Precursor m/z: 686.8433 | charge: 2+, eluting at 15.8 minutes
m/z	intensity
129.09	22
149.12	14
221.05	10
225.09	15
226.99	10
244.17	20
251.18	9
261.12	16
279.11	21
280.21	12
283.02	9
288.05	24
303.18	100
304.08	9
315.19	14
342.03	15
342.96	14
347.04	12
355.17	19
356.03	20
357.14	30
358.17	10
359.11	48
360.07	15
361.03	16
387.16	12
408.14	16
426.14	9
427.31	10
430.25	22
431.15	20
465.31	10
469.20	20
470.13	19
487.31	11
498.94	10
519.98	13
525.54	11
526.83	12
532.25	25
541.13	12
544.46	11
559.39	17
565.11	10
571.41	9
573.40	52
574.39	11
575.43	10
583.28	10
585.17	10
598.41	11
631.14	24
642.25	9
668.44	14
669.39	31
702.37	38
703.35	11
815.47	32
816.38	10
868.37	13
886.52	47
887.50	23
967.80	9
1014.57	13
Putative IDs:
#1 ATDAQALAVNDQR (very strong, 99%)
Monoisotopic mass: 1371.6743 Da
Cleavages seen: 7 of 12
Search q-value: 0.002
Taxon: Ruminiclostridium cellulolyticum
Neutral mass: 1371.672 Da
Assignments:
129.09	22	?
149.12	14	?
221.05	10	?
225.09	15	?
226.99	10	?
244.17	20	?
251.18	9	?
261.12	16	?
279.11	21	?
280.21	12	?
283.02	9	?
288.05	24	b3
303.18	100	y2
304.08	9	?
315.19	14	?
342.03	15	?
342.96	14	?
347.04	12	?
355.17	19	?
356.03	20	?
357.14	30	?
358.17	10	?
359.11	48	b4
360.07	15	b4 isotope
361.03	16	?
387.16	12	?
408.14	16	?
426.14	9	?
427.31	10	?
430.25	22	?
431.15	20	?
465.31	10	?
469.20	20	b5-H2O
470.13	19	?
487.31	11	b5
498.94	10	?
519.98	13	?
525.54	11	?
526.83	12	?
532.25	25	y4
541.13	12	?
544.46	11	?
559.39	17	?
565.11	10	?
571.41	9	?
573.40	52	?
574.39	11	?
575.43	10	?
583.28	10	?
585.17	10	?
598.41	11	?
631.14	24	?
642.25	9	?
668.44	14	?
669.39	31	?
702.37	38	y6
703.35	11	y6 isotope
815.47	32	y7
816.38	10	y7 isotope
868.37	13	?
886.52	47	y8
887.50	23	y8 isotope
967.80	9	?
1014.57	13	y9

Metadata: Sample details: organism: Ruminiclostridium cellulolyticum + Desulfovibrio vulgaris + Methanospirillum hungatei + Methanosaeta concilii; strain: H10 + Hildenborough + JF-1 + GP6; material: cells (quad-culture cell pellet); medium: modified VM medium with 10 g/L cellulose. Proteins were cut into peptides with trypsin. Run on LTQ Orbitrap Elite, fragmented with HCD. The fragment scans are low resolution (about ±0.5 m/z).